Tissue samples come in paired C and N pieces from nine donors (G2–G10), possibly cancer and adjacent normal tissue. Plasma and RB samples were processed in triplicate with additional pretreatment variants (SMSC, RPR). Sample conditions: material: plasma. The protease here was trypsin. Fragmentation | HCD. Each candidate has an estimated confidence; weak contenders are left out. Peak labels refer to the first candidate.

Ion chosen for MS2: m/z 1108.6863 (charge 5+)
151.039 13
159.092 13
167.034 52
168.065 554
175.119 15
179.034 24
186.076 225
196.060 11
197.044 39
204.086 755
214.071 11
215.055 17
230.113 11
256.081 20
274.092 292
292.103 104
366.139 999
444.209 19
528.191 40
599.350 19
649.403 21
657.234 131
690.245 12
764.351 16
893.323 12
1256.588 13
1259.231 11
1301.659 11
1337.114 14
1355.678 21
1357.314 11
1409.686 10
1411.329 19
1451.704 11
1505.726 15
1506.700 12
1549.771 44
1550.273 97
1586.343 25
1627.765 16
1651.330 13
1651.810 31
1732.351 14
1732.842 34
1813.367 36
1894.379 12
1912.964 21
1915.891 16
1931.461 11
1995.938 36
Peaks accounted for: -
Ranked matches: none found
Measured neutral mass: 5538.395 Da